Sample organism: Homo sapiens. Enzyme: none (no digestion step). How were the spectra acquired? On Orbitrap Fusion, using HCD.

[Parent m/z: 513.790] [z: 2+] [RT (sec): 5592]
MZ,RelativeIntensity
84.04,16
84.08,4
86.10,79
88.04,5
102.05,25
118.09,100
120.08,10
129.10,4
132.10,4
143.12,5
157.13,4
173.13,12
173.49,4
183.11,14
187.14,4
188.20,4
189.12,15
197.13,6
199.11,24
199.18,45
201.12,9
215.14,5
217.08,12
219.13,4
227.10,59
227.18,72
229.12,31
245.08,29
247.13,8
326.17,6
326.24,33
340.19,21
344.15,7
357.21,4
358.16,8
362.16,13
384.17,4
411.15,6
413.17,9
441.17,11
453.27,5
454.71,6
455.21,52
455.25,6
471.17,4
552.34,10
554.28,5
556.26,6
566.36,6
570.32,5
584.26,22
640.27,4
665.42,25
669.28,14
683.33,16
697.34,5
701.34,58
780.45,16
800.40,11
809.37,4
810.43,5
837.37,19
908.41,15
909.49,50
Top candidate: LLVPEIDEV (99%)
Modified residues: none; Chemical formula: C47H79N9O16; Theoretical neutral mass: 1025.5645 Da; Share of listed intensity explained: 78%; Cleavages seen: 6 of 8; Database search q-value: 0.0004; Source protein: Small subunit processome component 20 homolog (UTP20, O75691); Organism: Homo sapiens; Measured neutral mass: 1025.565 Da; Residues whose order the peaks leave open: P4-E5
Fragment ions:
immonium E-H2O 84.04
immonium L/I 86.10
immonium D 88.04
immonium E 102.05
y1 118.09
internal VP 197.13
internal PE-CO 199.11
a2 199.18
internal DE-CO 217.08
internal PE 227.10
b2 227.18
y2-H2O 229.12
internal DE 245.08
y2 247.13
internal VPE 326.17
b3 326.24
internal PEI 340.19
y3-H2O 344.15
internal EID 358.16
y3 362.16
internal PEID 455.21
b5 552.34
internal PEIDE 584.26
b6 665.42
y6-H2O 683.33
y6 701.34
b7 780.45
y7 800.40
b8 909.49